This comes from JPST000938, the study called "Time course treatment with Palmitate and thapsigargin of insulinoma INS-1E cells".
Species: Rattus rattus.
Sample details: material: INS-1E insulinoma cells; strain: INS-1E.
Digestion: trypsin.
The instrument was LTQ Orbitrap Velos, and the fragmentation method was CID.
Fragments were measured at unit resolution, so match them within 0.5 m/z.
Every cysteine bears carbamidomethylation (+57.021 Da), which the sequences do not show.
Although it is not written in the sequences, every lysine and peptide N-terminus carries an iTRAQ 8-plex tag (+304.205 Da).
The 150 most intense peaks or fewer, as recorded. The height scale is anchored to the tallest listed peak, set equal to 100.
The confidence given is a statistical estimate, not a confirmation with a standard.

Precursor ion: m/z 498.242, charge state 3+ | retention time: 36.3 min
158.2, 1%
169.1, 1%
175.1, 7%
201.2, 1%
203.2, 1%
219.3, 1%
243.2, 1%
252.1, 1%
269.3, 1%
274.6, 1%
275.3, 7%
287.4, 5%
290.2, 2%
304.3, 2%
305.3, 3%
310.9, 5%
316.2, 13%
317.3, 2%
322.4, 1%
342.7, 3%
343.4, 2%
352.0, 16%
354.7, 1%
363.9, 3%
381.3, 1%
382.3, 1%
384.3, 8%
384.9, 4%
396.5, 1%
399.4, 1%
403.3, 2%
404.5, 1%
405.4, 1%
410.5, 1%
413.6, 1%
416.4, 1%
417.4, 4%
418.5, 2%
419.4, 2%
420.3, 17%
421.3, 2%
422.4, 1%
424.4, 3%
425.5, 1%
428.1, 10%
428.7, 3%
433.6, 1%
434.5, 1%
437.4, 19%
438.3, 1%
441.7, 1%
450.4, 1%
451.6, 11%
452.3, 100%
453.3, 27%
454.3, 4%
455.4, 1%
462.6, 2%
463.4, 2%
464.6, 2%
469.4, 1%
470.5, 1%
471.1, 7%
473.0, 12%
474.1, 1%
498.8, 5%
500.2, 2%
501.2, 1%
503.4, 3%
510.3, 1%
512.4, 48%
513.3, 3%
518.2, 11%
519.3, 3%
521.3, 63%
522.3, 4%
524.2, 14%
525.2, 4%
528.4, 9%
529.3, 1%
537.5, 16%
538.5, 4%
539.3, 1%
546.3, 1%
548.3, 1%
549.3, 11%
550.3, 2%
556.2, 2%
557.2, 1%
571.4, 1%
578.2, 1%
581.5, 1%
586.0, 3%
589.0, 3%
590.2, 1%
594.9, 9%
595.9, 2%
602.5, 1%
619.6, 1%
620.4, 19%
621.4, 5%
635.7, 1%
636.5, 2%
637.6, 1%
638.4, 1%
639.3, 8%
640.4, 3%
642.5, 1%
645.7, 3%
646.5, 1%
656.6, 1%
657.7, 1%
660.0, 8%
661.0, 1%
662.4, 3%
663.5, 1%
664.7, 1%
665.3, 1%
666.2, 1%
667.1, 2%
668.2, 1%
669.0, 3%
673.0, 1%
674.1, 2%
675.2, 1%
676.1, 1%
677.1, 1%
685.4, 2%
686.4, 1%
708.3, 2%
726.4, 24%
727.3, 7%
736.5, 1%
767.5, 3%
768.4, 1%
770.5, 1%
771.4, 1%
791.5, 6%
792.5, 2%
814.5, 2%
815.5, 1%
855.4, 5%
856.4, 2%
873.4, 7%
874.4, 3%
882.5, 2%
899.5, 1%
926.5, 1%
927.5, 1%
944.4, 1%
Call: FPAM(ox)SDAYDR, good
Modified residues: oxidation on M4
Share of listed intensity explained: 51%
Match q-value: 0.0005
Protein: Purine nucleoside phosphorylase (Pnp, P85973)
Location: 159-168
Stretches of unproven order: Y8-D9
Labelled peaks:
- 175.1: y(1)
- 363.9: y(6)^2
- 384.3: b(4)^2
- 428.1: b(5)^2 or y(7)-H2O^2
- 437.4: y(7)^2
- 452.3: b(1)
- 453.3: y(3)
- 454.3: y(3) 13C
- 473.0: y(8)^2
- 521.3: a(2) or y(9)^2
- 524.2: y(4)
- 525.2: y(4) 13C
- 549.3: b(2)
- 550.3: b(2) 13C
- 620.4: b(3)
- 621.4: b(3) 13C
- 639.3: y(5)
- 640.4: y(5) 13C
- 660.0: b(9)^2
- 726.4: y(6)
- 727.3: y(6) 13C
- 767.5: b(4)
- 768.4: b(4) 13C
- 873.4: y(7)
- 874.4: y(7) 13C